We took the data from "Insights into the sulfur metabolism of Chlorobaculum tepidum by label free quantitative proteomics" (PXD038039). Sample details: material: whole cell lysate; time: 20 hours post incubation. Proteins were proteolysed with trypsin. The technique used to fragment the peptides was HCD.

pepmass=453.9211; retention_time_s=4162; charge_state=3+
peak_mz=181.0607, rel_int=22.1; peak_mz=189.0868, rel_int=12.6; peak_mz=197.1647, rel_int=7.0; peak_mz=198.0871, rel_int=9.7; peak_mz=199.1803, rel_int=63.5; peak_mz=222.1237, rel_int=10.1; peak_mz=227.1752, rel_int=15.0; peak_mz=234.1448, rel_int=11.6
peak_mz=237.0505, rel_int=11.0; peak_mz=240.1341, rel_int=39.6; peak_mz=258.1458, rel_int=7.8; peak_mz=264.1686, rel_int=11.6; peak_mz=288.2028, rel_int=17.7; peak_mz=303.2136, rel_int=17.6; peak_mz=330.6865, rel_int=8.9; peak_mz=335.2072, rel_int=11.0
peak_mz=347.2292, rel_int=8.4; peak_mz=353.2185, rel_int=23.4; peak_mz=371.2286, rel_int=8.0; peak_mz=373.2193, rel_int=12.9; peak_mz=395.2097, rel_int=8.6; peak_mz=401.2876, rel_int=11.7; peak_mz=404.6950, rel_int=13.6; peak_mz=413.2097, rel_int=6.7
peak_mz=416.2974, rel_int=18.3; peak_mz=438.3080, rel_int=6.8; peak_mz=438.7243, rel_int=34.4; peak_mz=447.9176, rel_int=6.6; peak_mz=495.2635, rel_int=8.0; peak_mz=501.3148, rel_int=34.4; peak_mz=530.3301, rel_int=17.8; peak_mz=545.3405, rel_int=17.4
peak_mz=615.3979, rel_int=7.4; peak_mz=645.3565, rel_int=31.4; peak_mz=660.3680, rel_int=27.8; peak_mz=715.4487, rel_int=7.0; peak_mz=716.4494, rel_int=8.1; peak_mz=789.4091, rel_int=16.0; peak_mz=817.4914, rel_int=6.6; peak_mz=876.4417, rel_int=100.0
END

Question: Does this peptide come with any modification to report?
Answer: The answer is no.

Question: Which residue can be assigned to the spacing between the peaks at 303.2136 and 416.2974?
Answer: Gap of 113.0838 observed, consistent with residue mass 113.0841 for leucine or isoleucine (L/I).

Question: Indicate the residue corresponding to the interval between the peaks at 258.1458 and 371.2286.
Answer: Gap: 113.0828 | Match: leucine or isoleucine (L/I) | Residue mass: 113.0841

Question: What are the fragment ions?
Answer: y_2 +KR at 303.2136 | y_3 +L at 416.2974 | y_4 +E at 545.3405 | y_5 +D at 660.3680 | y_5 2+ at 330.6865 | y_6 +E at 789.4091 | y_6 2+ at 395.2097 | y_7 +S at 876.4417 | y_7 2+ at 438.7243 | y_8 2+ +I at 495.2635 | b_2 +EK at 258.1458 | b_3 +L at 371.2286 | y_4-H2O 2+ at 264.1686 | b_2-H2O at 240.1341 | b_3-H2O at 353.2185 | b_4-NH3 2+ at 234.1448 | precursor-H2O 3+ at 447.9176 | int(LI-CO) at 199.1803 | int(LI) at 227.1752

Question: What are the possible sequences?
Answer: EKLISEDELKR
Confidence in the match: very strong, 99%
Could also be: none

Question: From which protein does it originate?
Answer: Ribosome-recycling factor (frr, Q8KC49), residues 146 to 156.

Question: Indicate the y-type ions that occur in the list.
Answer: y2, y3, y4, y5, y6, y7 and y8.

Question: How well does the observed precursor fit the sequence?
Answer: +0.7 ppm, based on a calculated m/z of 453.9208.

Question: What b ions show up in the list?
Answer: b2 and b3.